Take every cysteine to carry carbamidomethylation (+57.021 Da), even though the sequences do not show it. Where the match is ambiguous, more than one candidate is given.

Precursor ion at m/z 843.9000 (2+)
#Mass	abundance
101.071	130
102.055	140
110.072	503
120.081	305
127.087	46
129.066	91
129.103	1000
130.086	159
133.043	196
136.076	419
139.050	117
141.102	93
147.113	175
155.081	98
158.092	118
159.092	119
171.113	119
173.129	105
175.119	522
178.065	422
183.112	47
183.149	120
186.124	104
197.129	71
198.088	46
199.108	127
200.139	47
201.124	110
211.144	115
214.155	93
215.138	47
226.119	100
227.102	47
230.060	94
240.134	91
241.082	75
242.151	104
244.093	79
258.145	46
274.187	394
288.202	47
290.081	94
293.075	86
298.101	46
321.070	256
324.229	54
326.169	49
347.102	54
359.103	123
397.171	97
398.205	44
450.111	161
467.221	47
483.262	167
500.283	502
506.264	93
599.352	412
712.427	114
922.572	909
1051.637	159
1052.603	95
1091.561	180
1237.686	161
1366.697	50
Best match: CCEGEEPLIVPEVR, probable, 90%
Formula: C70H115N19O25S2
Share of listed intensity explained: 40%
Protein match: Fibulin-2 (FBLN2, P98095)
Protein's organism: Homo sapiens
Measured neutral mass: 1685.785 Da
Labelled peaks:
175.12: y1
274.19: y2
500.28: y4
599.35: y5
712.43: y6
922.57: y8
1237.69: y11
321.07: b2
450.11: b3
158.09: y1-NH3
483.26: y4-NH3
133.04: a1
293.08: a2
324.23: internal PLI
326.17: internal VPE
347.10: internal CEG
102.06: E immonium

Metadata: The sample derives from Homo sapiens. Fragmentation by HCD.